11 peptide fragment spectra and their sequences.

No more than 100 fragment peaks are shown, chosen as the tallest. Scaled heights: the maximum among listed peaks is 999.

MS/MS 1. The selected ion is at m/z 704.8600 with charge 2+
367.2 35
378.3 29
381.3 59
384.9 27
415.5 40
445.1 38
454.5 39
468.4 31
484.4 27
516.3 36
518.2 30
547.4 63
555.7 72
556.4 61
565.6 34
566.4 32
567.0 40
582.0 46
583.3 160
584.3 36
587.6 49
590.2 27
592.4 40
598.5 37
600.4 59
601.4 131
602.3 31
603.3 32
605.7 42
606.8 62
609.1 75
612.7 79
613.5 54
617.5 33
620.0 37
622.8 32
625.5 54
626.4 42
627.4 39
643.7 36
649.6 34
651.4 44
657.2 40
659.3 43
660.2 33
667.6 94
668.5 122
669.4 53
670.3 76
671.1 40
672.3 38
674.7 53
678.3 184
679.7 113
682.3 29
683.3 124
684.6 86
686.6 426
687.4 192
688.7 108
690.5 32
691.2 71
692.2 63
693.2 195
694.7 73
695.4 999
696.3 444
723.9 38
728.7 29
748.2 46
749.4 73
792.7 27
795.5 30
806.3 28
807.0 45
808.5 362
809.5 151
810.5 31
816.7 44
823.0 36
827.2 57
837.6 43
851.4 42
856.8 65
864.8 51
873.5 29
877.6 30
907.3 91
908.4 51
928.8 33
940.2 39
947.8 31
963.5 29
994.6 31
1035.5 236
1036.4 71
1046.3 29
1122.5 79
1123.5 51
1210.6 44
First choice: VVESSVLPEM(+15.99)FR
Estimated probability: 99%
Calculated monoisotopic mass: 1407.7068 Da
Intensity explained: 29%
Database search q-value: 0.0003
Organism: Ceratopteris richardii
Precursor neutral mass: 1407.705 Da
Order taken from the database: E3-S4, P8-R12
Peak annotations: 695.4 = y5 | 808.5 = y6 | 907.3 = y7 | 994.6 = y8 | 1210.6 = y10 | 601.4 = b6 | 678.3 = y5-17 | 484.4 = b5-18 | 583.3 = b6-18 | 584.3 = b6-18 isotope | 602.3 = b6 isotope | 809.5 = y6 isotope | 908.4 = y7 isotope

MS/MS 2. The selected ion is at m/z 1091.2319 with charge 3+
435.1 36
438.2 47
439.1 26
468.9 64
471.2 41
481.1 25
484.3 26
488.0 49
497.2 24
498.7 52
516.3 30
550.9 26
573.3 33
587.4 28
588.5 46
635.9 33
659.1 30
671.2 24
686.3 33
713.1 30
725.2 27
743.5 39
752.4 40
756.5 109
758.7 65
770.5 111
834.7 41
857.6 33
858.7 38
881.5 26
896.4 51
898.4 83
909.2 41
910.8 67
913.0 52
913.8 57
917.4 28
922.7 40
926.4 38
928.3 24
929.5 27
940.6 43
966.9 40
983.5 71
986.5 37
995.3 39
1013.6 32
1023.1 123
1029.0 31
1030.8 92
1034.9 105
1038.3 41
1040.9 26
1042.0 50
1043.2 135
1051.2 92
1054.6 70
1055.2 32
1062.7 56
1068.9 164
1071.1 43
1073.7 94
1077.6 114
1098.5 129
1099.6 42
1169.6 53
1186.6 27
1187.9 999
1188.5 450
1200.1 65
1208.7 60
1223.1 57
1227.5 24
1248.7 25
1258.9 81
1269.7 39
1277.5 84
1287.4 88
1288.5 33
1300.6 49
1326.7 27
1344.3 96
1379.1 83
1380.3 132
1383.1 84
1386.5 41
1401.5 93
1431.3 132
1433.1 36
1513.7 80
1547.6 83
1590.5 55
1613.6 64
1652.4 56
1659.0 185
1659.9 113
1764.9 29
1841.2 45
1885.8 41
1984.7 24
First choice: VSQSIAIAKPPPLQIDPTDSDPGSTPSTPGAAR
Estimated probability: 99%
Calculated monoisotopic mass: 3270.6732 Da
Intensity explained: 36%
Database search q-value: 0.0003
Organism: Ceratopteris richardii
Precursor neutral mass: 3270.674 Da
Order taken from the database: V1-I5, A6-I7, L13-D16, P17-D19, S20-D21, P22-S24, P26-T28, P29-A31, A32-R33
Peak annotations: 471.2 = y5 | 756.5 = y8 | 857.6 = y9 | 1098.5 = y12 | 1300.6 = y14 | 1042.0 = y21^2 | 1187.9 = y24^2 | 1287.4 = y26^2 | 1379.1 = y28^2 | 770.5 = b8 | 898.4 = b9 | 1659.0 = b16 | 1258.9 = b25^2 | 1401.5 = b28^2 | 1513.7 = b31^2 | 926.4 = y10-18 | 983.5 = y11-18 | 497.2 = b5-18 | 881.5 = b9-17 | 1099.6 = y12 isotope | 1659.9 = b16 isotope

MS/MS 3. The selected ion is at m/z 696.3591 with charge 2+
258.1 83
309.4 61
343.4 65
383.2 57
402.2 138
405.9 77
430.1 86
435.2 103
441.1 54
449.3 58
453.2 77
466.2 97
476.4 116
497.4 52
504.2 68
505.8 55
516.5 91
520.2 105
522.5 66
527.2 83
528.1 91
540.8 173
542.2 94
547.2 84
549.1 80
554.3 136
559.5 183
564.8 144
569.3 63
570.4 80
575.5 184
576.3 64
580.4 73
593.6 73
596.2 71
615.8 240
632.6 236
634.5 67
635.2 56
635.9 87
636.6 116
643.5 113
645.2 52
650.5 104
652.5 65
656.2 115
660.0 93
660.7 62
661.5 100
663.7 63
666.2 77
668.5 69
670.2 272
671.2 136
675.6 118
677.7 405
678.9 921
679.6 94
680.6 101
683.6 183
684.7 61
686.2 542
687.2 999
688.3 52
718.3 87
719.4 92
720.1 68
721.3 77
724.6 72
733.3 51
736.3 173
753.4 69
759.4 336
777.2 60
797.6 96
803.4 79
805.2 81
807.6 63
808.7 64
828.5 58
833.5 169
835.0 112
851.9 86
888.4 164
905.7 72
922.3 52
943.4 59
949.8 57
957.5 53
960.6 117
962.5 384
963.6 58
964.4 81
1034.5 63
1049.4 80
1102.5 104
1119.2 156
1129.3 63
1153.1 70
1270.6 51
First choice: WSGVEFPLPFGR
Estimated probability: 90%
Calculated monoisotopic mass: 1390.7034 Da
Intensity explained: 21%
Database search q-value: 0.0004
Organism: Ceratopteris richardii
Precursor neutral mass: 1390.704 Da
Order taken from the database: W1-V4, P9-R12
Peak annotations: 476.4 = y4 | 686.2 = y6 | 833.5 = y7 | 962.5 = y8 | 430.1 = b4 | 803.4 = b7 | 402.2 = a4 | 687.2 = precursor-18^2 | 963.6 = y8 isotope

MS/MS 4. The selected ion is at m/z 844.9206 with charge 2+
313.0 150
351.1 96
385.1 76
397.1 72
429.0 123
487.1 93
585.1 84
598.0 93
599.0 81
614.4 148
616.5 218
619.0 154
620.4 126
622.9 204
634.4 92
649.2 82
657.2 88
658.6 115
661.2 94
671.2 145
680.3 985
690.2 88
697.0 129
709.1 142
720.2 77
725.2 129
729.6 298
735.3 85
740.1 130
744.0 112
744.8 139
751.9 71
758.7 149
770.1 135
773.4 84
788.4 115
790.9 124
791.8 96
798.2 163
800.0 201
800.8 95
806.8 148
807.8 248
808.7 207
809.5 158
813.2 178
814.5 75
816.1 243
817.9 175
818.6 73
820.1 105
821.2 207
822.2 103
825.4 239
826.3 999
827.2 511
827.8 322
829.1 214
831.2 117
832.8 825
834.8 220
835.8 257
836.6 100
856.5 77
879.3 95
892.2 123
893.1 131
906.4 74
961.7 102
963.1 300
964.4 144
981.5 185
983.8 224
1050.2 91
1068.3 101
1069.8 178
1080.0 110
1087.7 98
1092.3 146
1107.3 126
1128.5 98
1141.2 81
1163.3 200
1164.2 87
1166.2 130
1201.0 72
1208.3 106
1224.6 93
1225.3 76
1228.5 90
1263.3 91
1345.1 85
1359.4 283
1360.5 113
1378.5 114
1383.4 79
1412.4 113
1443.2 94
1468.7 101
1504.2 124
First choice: ETVPVAEAASDGVATSGK
Estimated probability: 90%
Calculated monoisotopic mass: 1687.8265 Da
Intensity explained: 19%
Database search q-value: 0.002
Organism: Ceratopteris richardii
Precursor neutral mass: 1687.827 Da
Order taken from the database: E1-V3, P4-V5, S10-D11, G12-K18
Peak annotations: 619.0 = y7 | 821.2 = y9 | 892.2 = y10 | 963.1 = y11 | 1092.3 = y12 | 1163.3 = y13 | 1359.4 = y15 | 680.3 = y15^2 | 1208.3 = b13-18 | 835.8 = precursor-18^2 | 822.2 = y9 isotope | 1164.2 = y13 isotope | 1360.5 = y15 isotope

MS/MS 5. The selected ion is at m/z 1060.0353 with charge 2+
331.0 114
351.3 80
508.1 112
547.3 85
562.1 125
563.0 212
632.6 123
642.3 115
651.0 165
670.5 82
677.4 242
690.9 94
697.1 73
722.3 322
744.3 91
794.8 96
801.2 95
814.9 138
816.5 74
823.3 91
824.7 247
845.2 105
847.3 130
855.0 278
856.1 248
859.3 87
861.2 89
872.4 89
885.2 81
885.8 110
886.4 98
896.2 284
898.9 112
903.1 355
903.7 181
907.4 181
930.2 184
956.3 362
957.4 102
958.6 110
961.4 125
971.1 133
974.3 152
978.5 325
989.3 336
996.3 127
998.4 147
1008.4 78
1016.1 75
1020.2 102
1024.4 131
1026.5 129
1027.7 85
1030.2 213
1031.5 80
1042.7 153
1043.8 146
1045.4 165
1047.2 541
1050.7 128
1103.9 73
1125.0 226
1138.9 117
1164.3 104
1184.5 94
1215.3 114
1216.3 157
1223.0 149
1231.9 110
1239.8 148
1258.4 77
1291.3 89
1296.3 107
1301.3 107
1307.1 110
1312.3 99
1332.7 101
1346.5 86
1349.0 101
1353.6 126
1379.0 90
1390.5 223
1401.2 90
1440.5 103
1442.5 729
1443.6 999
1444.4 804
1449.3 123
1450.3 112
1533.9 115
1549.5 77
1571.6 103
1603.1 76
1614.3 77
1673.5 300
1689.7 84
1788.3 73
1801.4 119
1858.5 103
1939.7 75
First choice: FLSVTEPELM(+15.99)GNDPELAIK
Estimated probability: 99%
Calculated monoisotopic mass: 2118.0555 Da
Intensity explained: 19%
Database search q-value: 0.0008
Organism: Ceratopteris richardii
Precursor neutral mass: 2118.056 Da
Order taken from the database: F1-L2, V4-T5, P7-E8, G11-D13, P14-L16, A17-K19
Peak annotations: 331.0 = y3 | 956.3 = y9 | 1216.3 = y11 | 1442.5 = y13 | 722.3 = y13^2 | 1571.6 = y14 | 886.4 = y16^2 | 1858.5 = y17 | 903.1 = b8 | 1016.1 = b9 | 1449.3 = b13 | 885.2 = b8-18 | 998.4 = b9-18 | 1050.7 = precursor-18^2 | 957.4 = y9 isotope | 1450.3 = b13 isotope

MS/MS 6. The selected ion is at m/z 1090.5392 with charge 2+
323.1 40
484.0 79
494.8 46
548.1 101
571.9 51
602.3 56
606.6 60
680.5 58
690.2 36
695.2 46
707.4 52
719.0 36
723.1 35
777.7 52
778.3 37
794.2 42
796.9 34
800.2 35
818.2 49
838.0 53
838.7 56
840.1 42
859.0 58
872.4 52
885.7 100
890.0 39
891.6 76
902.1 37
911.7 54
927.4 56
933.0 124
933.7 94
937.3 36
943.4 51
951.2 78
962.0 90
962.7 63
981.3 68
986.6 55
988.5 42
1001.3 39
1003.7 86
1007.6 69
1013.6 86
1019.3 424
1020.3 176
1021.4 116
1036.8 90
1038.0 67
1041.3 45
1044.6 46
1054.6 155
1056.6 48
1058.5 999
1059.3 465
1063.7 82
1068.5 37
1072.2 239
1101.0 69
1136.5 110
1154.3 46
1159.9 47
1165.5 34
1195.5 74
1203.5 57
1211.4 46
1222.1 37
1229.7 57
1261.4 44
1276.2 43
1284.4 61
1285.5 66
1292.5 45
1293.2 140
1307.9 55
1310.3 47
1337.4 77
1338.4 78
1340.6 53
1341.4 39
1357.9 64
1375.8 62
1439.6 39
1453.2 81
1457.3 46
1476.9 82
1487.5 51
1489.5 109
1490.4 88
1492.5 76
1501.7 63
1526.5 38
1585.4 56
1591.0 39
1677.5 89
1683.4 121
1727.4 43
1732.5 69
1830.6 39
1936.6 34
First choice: (+42.01)-ATALVENVEKPQYFPEM(+15.99)R
Estimated probability: 90%
Calculated monoisotopic mass: 2179.0620 Da
Intensity explained: 4%
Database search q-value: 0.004
Organism: Ceratopteris richardii
Precursor neutral mass: 2179.064 Da
Order taken from the database: A1-N7, E9-Y13, P15-M17
Peak annotations: 548.1 = y4 | 695.2 = y5 | 1340.6 = y10 | 1439.6 = y11 | 1003.7 = b17^2 | 1341.4 = y10 isotope

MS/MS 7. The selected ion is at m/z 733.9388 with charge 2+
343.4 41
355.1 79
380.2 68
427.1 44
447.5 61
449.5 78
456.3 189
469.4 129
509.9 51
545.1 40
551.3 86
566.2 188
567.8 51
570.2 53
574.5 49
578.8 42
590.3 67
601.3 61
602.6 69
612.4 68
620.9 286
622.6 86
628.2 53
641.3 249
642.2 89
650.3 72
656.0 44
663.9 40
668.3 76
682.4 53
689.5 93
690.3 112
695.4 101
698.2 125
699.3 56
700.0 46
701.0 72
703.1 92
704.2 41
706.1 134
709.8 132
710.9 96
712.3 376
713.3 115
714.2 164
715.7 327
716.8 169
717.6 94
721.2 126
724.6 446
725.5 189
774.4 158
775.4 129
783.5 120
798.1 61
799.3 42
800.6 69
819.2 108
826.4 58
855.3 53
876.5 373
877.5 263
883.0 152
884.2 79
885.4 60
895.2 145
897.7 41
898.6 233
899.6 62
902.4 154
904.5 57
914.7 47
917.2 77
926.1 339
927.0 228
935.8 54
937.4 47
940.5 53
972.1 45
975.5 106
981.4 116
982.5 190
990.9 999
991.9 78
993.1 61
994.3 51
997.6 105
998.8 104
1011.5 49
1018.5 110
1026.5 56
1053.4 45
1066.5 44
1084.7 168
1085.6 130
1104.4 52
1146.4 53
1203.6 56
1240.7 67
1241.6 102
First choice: IIGVSVDAAGKPALR
Estimated probability: 99%
Calculated monoisotopic mass: 1465.8617 Da
Intensity explained: 25%
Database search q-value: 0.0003
Organism: Ceratopteris richardii
Precursor neutral mass: 1465.863 Da
Order taken from the database: G3-V4, G10-K11, P12-R15
Peak annotations: 456.3 = y4 | 641.3 = y6 | 712.3 = y7 | 783.5 = y8 | 898.6 = y9 | 997.6 = y10 | 1084.7 = y11 | 1240.7 = y13 | 620.9 = y13^2 | 826.4 = b9 | 1011.5 = b11 | 695.4 = y7-17 | 1066.5 = y11-18 | 551.3 = b6-18 | 724.6 = precursor-18^2 | 642.2 = y6 isotope | 713.3 = y7 isotope | 899.6 = y9 isotope | 1085.6 = y11 isotope

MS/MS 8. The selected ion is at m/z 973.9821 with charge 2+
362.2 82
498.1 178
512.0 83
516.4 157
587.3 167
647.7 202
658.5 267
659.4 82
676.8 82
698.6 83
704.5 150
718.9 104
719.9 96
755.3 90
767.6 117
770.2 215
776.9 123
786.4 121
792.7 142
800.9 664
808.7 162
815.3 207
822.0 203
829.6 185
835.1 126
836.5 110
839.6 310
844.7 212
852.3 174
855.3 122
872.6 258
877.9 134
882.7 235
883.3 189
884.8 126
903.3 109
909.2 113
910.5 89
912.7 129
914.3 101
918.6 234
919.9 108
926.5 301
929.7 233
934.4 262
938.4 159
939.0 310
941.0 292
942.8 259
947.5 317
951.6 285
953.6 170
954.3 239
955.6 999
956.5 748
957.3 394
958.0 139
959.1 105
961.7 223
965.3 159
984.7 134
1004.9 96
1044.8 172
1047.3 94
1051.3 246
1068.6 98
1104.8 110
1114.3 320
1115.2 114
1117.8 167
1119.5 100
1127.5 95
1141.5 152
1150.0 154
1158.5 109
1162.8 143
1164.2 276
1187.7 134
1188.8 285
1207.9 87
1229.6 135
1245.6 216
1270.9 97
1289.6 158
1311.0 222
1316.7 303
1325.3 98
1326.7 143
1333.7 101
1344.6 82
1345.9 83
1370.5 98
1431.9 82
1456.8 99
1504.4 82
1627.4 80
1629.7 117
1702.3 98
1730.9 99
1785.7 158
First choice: EAVDDTAGAAQFIAANNLR
Estimated probability: 90%
Calculated monoisotopic mass: 1945.9494 Da
Intensity explained: 13%
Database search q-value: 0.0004
Organism: Ceratopteris richardii
Precursor neutral mass: 1945.950 Da
Order taken from the database: E1-T6, A10-Q11, F12-I13, N16-R19
Peak annotations: 516.4 = y4 | 587.3 = y5 | 658.5 = y6 | 918.6 = y8 | 1117.8 = y10 | 1188.8 = y11 | 1245.6 = y12 | 1316.7 = y13 | 1289.6 = b13 | 1431.9 = b15 | 1158.5 = b12-18 | 965.3 = precursor-18^2 | 659.4 = y6 isotope

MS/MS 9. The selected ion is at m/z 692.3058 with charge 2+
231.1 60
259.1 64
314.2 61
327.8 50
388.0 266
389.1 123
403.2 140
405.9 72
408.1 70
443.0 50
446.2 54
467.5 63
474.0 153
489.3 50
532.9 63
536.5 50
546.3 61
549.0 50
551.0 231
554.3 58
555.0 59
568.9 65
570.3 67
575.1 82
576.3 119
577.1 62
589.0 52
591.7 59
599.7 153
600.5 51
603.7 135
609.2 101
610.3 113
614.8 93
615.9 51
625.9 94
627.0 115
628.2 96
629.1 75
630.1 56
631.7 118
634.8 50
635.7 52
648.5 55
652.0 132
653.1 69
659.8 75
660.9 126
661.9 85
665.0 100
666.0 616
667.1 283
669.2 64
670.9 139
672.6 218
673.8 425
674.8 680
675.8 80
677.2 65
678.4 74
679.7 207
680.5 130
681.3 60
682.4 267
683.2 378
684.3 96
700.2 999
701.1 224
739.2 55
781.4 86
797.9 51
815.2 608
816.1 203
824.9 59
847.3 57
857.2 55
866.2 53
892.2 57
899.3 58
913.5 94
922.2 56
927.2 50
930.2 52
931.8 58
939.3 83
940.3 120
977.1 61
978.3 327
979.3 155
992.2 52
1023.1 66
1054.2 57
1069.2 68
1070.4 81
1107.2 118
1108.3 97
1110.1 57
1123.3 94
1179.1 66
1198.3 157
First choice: EFEYDPEAQQK
Estimated probability: 99%
Calculated monoisotopic mass: 1382.5990 Da
Intensity explained: 39%
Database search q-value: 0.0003
Organism: Ceratopteris richardii
Precursor neutral mass: 1382.597 Da
Order taken from the database: E1-F2, P6-E7, Q9-K11
Peak annotations: 403.2 = y3 | 474.0 = y4 | 700.2 = y6 | 815.2 = y7 | 978.3 = y8 | 1107.2 = y9 | 405.9 = b3 | 259.1 = b2-18 | 388.0 = b3-18 | 551.0 = b4-18 | 666.0 = b5-18 | 892.2 = b7-18 | 683.2 = precursor-18^2 | 667.1 = b5-18 isotope | 701.1 = y6 isotope | 816.1 = y7 isotope | 979.3 = y8 isotope | 1108.3 = y9 isotope

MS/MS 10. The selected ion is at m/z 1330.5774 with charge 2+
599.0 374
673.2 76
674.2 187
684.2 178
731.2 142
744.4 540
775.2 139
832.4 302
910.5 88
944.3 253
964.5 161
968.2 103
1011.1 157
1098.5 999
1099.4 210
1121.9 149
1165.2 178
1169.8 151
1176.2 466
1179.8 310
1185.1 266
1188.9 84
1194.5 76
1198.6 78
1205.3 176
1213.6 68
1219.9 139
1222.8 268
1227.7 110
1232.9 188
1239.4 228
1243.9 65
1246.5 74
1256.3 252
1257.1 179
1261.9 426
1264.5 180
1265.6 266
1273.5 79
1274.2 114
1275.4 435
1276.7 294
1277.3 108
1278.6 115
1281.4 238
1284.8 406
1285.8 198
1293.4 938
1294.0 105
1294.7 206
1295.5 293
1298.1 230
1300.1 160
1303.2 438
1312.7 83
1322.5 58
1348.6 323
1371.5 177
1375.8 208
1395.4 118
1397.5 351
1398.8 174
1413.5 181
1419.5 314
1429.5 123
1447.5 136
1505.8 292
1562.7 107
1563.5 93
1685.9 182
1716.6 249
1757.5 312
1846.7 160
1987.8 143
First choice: ESSPSDQSGETSAIADPGEAAPADQDK
Estimated probability: 90%
Calculated monoisotopic mass: 2659.1369 Da
Intensity explained: 27%
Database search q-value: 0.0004
Organism: Ceratopteris richardii
Precursor neutral mass: 2659.140 Da
Order taken from the database: E1-S2, S3-Q7, S8-A13, P17-G18, E19-A20, P22-K27
Peak annotations: 673.2 = y6 | 744.4 = y7 | 944.3 = y9 | 1098.5 = y11 | 1213.6 = y12 | 1284.8 = y13 | 1397.5 = y14 | 1222.8 = y25^2 | 731.2 = b7 | 1447.5 = b15 | 1562.7 = b16 | 1716.6 = b18 | 1987.8 = b21 | 1246.5 = b13-17 | 1429.5 = b15-18 | 1322.5 = precursor-17^2 | 1099.4 = y11 isotope | 1285.8 = y13 isotope | 1563.5 = b16 isotope

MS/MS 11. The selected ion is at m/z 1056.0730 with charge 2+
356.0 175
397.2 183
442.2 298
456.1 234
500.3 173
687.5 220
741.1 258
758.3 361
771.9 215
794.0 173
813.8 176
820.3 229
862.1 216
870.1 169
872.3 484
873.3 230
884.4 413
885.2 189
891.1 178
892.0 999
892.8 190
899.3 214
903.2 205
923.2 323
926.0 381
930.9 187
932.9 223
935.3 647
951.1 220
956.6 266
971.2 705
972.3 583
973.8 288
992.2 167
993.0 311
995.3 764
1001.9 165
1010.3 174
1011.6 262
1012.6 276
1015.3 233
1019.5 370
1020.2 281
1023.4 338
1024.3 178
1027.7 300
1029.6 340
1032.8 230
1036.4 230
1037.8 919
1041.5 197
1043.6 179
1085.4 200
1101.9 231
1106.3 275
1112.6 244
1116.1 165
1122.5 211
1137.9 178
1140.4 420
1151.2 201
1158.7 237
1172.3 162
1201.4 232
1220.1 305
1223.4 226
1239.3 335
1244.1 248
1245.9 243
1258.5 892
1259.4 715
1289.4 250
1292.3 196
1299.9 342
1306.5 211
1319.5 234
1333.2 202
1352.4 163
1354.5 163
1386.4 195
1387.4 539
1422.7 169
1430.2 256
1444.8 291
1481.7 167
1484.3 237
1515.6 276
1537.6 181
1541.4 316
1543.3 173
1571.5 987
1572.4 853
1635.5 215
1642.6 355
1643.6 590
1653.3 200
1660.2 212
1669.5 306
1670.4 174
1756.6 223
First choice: LQNLAGQQSSIVDSLDPVVK
Estimated probability: 99%
Calculated monoisotopic mass: 2110.1270 Da
Intensity explained: 28%
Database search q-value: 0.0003
Organism: Ceratopteris richardii
Precursor neutral mass: 2110.131 Da
Order taken from the database: L1-Q2, S9-I11, S14-D16, P17-K20
Peak annotations: 442.2 = y4 | 872.3 = y8 | 971.2 = y9 | 1258.5 = y12 | 1386.4 = y13 | 758.3 = y14^2 | 1571.5 = y15 | 1642.6 = y16 | 935.3 = y18^2 | 356.0 = b3 | 1140.4 = b11 | 1354.5 = b13 | 923.2 = b9-17 | 1010.3 = b10-17 | 1122.5 = b11-18 | 1537.6 = b15-17 | 873.3 = y8 isotope | 1259.4 = y12 isotope | 1572.4 = y15 isotope

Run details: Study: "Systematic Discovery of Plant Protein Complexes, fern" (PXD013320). Organism: Ceratopteris richardii. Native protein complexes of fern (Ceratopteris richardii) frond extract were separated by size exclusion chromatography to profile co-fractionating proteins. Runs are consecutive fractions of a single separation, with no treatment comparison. Peptides were produced with trypsin as the protease. MS/MS acquired on Orbitrap Fusion. Expect fragment mass errors of up to 0.5 m/z.